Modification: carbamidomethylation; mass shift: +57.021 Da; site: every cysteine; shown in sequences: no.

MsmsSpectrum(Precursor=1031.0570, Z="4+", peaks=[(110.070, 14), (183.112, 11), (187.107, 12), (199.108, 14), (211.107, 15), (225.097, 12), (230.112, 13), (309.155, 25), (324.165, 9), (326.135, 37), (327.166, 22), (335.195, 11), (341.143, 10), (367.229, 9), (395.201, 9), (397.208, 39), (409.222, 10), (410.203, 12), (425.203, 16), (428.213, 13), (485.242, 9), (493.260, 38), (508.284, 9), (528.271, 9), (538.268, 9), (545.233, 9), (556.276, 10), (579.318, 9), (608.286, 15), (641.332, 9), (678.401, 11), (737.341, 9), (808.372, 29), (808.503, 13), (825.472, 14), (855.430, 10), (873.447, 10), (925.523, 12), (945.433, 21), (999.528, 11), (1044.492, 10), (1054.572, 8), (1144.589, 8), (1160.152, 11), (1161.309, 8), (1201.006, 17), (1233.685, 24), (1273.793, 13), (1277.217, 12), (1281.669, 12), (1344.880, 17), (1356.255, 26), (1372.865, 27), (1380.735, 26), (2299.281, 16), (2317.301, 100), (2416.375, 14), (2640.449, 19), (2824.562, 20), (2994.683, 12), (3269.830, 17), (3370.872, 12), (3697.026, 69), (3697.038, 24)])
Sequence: (-17.03)-QVDVPTQTGAFGILASHVPTLQVLRPGLVVVHAEDGTTSK (90%)
Molecular formula: C184H298N50O57
Monoisotopic mass: 4120.1957 Da
Cleavages seen: 19 of 39
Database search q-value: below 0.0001
Order not shown by the fragments: Q1-V2, P5-Q7, G9-F11, G12-I13, P19-V30, G36-T37, T38-K40
Annotation: immonium H 110.070; a2 183.112; int PT 199.108; b2 211.107; int SH 225.097; int TQ 230.112; int PTQ-H2O 309.155; b3 326.135; int PTQ 327.166; y3 335.195; a4 397.208; int LASH 409.222; b4 425.203; int PTQT 428.213; y5 493.260; int PTQTGA 556.276; y6 608.286; y7 737.341; y8 808.372; y9 945.433; y10 1044.492; y24++ 1277.217; y26++ 1356.255; y22-H2O 2299.281; y22 2317.301; y23 2416.375; y25 2640.449; y27 2824.562; y29 2994.683; y32 3269.830; y33 3370.872; y36 3697.026

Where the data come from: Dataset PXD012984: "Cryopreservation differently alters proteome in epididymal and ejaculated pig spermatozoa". Taxon: Sus scrofa domesticus. Experimental condition: material: spermatozoa. The enzyme used for digestion was trypsin. Spectra from TripleTOF 5600.